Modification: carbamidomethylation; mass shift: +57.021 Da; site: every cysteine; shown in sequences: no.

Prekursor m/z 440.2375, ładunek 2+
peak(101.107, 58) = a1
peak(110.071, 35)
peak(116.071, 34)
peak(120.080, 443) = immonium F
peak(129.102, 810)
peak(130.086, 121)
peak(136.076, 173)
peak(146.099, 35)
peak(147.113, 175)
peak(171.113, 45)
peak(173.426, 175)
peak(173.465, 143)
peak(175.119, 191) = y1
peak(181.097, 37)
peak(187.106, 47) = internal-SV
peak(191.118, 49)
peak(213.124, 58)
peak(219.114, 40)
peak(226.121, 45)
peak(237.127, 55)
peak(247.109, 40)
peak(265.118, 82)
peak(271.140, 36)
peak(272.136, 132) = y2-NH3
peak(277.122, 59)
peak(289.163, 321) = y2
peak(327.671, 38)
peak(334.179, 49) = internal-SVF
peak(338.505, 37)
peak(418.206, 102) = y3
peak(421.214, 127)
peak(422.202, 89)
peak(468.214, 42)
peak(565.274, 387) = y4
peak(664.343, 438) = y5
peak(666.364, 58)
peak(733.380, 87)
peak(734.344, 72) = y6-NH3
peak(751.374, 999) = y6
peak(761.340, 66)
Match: KSVFENR
Reliability: almost certain, 99%
Competing matches: -
Chemical formula: C38H62N12O12
Calculated mass: 878.4610 Da
Mass error: -0.6 ppm
Backbone bonds with an ion: 6 of 6
Neutral mass: 878.460 Da

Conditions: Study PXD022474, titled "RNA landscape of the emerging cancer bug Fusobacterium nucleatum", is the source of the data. The sample originates from Fusobacterium nucleatum subsp. nucleatum ATCC 23726. The protease used was trypsin. Mass spectrometer Orbitrap Fusion, fragmentation HCD.